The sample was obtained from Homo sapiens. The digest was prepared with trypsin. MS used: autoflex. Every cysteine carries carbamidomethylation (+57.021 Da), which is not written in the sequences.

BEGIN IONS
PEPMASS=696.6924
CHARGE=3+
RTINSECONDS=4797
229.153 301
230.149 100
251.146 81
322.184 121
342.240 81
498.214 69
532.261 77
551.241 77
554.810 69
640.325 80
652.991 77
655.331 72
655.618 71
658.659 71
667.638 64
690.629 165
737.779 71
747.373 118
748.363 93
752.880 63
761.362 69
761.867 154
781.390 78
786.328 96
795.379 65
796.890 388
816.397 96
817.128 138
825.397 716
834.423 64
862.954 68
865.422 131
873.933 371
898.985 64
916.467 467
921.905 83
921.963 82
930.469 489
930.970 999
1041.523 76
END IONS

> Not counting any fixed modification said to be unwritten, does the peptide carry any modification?
No reportable modification.

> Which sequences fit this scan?
LHAWFSWLHQSQAGPLPL (99%)

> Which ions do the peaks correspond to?
229.15 y2 | 251.15 b2 | 322.18 b3 | 342.24 y3 | 655.33 b5 | 761.36 b12++ | 796.89 b13++ | 816.40 b14-H2O++ | 825.40 b14++ | 865.42 b15-NH3++ | 873.93 b15++ | 921.96 b16-NH3++ | 930.47 b16++ | 930.97 b16++ iso1 | 1041.52 b8

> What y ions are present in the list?
y2 and y3.

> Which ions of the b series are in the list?
b2, b3, b5, b8, b12, b13, b14, b15 and b16.

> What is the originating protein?
Mannosyl-oligosaccharide glucosidase (MOGS, Q13724), residues 541 to 558.